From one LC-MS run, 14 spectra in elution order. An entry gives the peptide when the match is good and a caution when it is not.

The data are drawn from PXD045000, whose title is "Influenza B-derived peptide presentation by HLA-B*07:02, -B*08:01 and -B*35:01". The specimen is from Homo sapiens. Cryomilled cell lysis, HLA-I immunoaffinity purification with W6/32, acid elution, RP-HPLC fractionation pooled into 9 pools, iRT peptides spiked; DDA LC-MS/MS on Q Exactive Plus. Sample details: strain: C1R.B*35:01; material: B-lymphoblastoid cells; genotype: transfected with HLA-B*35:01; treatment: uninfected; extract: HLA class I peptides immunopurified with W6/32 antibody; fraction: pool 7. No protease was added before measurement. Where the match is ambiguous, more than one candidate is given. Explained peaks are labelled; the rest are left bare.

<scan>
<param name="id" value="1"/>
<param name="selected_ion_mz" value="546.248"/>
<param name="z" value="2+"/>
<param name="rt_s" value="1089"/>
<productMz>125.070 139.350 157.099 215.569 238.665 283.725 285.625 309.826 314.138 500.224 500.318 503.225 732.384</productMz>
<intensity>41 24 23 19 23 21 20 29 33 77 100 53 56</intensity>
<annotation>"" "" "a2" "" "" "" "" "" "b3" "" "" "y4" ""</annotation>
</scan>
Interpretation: SPEM(+15.99)KPHSY
Confidence in the match: 0.45

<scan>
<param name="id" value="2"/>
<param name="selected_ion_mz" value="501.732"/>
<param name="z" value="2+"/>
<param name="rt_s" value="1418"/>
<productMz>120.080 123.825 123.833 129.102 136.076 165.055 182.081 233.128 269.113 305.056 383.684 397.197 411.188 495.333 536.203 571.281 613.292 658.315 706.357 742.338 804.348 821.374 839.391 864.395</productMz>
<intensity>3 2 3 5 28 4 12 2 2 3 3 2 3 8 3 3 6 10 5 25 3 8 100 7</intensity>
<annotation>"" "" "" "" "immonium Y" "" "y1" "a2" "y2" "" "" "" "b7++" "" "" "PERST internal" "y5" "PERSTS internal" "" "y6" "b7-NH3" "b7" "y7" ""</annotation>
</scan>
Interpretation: YPERSTSY
Confidence in the match: 0.95
Elemental formula: C44H63N11O16; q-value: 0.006; Residues the ladder does not order: R4-T6

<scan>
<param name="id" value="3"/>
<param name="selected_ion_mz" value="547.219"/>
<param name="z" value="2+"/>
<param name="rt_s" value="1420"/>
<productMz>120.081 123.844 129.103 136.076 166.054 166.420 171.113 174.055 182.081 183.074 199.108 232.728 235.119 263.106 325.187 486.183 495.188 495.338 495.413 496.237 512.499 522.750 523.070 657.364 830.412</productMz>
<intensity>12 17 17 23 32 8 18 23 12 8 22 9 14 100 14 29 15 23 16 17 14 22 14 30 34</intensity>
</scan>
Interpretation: unknown

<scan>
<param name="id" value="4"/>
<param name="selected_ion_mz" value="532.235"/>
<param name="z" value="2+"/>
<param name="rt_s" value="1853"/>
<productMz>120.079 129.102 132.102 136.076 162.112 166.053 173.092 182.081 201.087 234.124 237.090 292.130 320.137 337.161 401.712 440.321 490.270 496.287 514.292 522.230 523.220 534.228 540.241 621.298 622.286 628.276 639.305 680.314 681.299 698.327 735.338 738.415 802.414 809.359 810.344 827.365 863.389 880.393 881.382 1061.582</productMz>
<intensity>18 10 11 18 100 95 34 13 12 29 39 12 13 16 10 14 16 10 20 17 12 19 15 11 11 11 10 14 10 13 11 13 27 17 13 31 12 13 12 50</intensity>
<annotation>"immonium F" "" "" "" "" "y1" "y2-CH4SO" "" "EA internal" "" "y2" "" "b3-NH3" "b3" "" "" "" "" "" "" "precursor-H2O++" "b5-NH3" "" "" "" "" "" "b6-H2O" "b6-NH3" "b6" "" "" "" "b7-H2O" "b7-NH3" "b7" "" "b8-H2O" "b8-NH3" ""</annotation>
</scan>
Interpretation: QAHVDFEAM(+15.99)
Confidence in the match: 0.90
Elemental formula: C45H66N12O16S; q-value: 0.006; Residues the ladder does not order: Q1-H3, V4-F6

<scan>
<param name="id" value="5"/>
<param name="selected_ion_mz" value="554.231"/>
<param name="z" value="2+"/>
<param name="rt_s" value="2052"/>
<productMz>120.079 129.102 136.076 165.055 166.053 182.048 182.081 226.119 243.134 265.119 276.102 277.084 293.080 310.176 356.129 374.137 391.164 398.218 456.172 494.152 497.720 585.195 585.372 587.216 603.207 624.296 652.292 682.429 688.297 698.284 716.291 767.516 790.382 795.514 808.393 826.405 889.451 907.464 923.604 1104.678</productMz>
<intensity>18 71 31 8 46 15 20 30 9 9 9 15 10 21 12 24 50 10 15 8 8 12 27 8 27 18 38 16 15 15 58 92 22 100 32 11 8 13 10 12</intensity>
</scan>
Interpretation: unidentified

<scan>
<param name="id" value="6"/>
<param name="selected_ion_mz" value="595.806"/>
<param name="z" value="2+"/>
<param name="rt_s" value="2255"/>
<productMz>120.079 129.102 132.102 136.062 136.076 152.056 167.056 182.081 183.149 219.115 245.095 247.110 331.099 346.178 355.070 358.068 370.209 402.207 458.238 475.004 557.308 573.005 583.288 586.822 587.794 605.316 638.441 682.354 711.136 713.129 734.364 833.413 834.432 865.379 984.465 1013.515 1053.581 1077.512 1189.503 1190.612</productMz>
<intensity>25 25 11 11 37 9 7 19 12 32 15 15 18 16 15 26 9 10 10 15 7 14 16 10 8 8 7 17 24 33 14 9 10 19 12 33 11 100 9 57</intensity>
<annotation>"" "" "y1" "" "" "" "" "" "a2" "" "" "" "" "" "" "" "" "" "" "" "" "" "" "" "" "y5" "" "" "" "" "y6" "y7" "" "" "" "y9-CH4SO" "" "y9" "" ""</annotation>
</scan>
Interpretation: LPM(+15.99)VEEKESL
Confidence in the match: 0.90
Elemental formula: C51H87N11O19S; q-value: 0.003; Residues the ladder does not order: P2-M3, E6-S9

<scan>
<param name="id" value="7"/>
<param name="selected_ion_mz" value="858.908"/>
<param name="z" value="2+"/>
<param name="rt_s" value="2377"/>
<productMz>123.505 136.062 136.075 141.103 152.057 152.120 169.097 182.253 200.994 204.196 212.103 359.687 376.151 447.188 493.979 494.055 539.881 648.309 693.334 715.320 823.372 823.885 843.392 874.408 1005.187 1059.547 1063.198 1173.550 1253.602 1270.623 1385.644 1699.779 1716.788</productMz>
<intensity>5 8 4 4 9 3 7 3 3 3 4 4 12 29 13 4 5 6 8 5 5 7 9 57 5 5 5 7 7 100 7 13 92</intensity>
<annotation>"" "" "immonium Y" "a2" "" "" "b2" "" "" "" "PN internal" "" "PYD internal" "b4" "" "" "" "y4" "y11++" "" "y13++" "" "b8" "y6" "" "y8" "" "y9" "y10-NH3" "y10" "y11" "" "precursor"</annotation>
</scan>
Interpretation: APYDPNGKPERFYY
Confidence in the match: 0.99
Elemental formula: C81H109N19O23; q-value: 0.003; Residues the ladder does not order: G7-K8, P9-E10, R11-Y14

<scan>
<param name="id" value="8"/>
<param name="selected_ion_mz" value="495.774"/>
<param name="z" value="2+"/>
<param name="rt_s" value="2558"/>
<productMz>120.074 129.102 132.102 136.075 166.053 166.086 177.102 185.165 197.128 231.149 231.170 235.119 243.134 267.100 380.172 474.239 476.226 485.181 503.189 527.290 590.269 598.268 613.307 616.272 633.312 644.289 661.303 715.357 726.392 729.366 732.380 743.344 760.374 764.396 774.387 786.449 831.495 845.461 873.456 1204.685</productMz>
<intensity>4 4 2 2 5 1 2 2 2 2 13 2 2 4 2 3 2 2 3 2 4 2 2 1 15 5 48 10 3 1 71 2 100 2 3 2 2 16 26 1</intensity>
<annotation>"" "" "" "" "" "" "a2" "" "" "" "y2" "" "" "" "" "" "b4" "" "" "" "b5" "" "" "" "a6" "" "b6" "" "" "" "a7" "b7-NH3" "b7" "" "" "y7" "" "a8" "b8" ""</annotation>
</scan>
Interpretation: GFDRNAVIV
Confidence in the match: 0.95
Elemental formula: C44H71N13O13; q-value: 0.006; Residues the ladder does not order: G1-F2, D3-R4

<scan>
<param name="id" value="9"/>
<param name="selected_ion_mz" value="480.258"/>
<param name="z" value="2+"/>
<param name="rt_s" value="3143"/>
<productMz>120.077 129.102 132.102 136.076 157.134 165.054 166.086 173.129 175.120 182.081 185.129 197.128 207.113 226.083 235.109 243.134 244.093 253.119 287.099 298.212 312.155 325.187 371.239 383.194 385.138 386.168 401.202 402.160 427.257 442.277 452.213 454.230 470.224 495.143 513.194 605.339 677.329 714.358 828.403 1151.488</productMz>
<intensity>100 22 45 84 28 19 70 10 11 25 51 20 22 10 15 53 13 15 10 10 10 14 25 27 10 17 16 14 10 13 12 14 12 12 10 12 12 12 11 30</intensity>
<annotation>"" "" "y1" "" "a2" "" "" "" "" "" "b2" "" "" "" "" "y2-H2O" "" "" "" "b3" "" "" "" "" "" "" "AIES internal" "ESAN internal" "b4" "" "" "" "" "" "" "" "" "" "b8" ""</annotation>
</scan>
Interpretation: LAIESANEL
Confidence in the match: 0.80

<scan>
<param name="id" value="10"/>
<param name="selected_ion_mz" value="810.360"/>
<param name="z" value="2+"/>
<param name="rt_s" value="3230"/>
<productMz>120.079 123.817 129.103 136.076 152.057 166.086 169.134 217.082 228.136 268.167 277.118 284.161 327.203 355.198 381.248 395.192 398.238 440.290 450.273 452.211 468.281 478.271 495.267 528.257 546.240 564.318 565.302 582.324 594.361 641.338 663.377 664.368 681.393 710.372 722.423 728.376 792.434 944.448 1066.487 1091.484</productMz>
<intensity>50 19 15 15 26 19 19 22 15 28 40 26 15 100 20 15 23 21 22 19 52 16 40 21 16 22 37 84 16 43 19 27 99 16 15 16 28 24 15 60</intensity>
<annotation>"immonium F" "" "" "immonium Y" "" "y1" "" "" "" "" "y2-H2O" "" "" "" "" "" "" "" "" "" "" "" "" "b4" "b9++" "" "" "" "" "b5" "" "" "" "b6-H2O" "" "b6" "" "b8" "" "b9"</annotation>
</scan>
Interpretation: YIHNLSSEM(+15.99)FSEF
Confidence in the match: 0.95
Elemental formula: C73H102N16O24S; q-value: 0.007; Residues the ladder does not order: Y1-N4, S7-E8, F10-E12

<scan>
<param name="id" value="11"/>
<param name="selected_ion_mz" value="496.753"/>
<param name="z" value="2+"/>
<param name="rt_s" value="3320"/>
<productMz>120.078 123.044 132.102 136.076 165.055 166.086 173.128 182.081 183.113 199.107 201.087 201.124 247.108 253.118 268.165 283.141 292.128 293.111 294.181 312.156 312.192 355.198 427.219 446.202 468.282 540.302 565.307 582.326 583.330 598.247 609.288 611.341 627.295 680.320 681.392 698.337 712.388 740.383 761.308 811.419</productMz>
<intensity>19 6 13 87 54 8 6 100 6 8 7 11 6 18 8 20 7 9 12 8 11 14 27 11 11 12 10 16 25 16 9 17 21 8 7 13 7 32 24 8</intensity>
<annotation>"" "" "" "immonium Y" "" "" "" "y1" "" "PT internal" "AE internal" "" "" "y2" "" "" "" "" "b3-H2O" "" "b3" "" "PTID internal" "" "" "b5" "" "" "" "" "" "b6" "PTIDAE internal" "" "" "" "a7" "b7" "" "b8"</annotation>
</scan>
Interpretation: IPTIDAEAY
Confidence in the match: 0.80
Runners-up: TPEVLAEAY [0.15]
Looks chimeric with: SPVALNVQY, 2+, precursor 495.77. Ions: b4 355.198, b5 468.282, b6 582.326, b7 681.392

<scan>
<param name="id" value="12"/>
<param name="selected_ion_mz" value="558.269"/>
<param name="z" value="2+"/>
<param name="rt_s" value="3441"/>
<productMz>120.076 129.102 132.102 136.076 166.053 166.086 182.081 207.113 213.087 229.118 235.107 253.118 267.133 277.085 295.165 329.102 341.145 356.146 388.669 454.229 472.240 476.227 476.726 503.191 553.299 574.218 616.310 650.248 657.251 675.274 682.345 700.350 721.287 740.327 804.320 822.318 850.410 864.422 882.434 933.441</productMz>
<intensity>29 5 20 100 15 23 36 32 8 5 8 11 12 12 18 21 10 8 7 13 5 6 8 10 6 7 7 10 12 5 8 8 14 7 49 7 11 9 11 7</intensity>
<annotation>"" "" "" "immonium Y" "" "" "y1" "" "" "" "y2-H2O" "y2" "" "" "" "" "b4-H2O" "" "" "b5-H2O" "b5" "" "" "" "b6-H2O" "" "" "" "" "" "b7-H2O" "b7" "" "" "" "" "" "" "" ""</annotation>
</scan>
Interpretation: EASAIVEYAY
Confidence in the match: 0.90
Elemental formula: C51H74N10O18; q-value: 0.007; Residues the ladder does not order: E1-I5, V6-E7

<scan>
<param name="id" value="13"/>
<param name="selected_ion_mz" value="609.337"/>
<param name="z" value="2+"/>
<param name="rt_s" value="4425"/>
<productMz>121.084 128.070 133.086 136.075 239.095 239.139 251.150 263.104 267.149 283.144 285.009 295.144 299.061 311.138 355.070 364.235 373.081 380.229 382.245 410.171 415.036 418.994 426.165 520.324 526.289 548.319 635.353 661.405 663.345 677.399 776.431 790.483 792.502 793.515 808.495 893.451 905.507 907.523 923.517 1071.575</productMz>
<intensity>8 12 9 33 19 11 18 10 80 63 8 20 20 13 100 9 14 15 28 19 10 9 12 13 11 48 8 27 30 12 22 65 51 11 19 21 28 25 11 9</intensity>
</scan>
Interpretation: unidentified

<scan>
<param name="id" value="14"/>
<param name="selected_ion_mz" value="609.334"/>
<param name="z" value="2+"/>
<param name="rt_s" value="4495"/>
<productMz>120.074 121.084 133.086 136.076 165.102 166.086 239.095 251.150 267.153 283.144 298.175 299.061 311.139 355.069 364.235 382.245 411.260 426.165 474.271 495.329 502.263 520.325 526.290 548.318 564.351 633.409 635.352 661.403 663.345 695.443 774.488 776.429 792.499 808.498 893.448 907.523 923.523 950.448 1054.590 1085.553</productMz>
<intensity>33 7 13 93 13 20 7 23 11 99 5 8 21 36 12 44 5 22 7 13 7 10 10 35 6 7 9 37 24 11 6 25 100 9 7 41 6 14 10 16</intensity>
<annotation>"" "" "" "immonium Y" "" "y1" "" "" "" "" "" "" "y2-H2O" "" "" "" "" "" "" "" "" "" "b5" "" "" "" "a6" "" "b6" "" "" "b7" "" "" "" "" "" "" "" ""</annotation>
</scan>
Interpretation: DPSLLHLLYF
Confidence in the match: 0.55